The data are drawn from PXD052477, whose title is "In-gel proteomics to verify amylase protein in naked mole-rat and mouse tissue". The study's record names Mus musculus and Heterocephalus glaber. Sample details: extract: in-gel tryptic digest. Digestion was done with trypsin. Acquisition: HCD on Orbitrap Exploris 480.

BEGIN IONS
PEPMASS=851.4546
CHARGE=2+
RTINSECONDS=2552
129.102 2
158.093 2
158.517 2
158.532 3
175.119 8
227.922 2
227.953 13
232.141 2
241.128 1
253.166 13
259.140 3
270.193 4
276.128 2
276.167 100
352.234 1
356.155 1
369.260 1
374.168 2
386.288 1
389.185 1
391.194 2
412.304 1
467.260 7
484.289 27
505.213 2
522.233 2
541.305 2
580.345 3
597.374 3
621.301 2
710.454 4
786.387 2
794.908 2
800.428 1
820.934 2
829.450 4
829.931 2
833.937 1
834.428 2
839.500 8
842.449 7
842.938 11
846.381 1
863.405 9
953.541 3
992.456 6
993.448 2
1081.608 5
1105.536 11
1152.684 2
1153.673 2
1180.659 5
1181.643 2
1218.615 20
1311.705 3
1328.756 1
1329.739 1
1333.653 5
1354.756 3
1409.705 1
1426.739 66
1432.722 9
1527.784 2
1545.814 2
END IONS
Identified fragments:
m/z 175.119: y1 +R
m/z 276.167: y2 +T
m/z 391.194: y3 +D
m/z 522.233: y4 +M
m/z 621.301: y5 +V
m/z 863.405: y7 +NQ
m/z 992.456: y8 +E
m/z 1105.536: y9 +L
m/z 1218.615: y10 +I
m/z 1333.653: y11 +D
m/z 1432.722: y12 +V
m/z 794.908: y13(2+) +R
m/z 270.193: b2 +IR
m/z 369.260: b3 +V
m/z 484.289: b4 +D
m/z 597.374: b5 +I
m/z 710.454: b6 +L
m/z 839.500: b7 +E
m/z 953.541: b8 +N
m/z 1081.608: b9 +Q
m/z 541.305: b9(2+)
m/z 1180.659: b10 +V
m/z 1311.705: b11 +M
m/z 1426.739: b12 +D
m/z 1527.784: b13 +T
m/z 158.093: y1-NH3
m/z 259.140: y2-NH3
m/z 374.168: y3-NH3
m/z 505.213: y4-NH3
m/z 846.381: y7-NH3
m/z 786.387: y13-NH3(2+)
m/z 253.166: b2-NH3
m/z 352.234: b3-NH3
m/z 467.260: b4-NH3
m/z 580.345: b5-NH3
m/z 1409.705: b12-NH3
m/z 842.449: parent-H2O(2+)
m/z 842.938: parent-NH3(2+)
Top candidate: IRVDILENQVMDTR
Reliability: 0.99
Modifications: none; Elemental formula: C71H124N22O24S; Explained intensity: 87%; Bonds covered: 13 of 13; Source protein: Glutathione S-transferase (LOC101705794, A0AAX6PK27); Taxon: Heterocephalus glaber; Neutral mass: 1700.895 Da; Order not fixed by the main ion series: none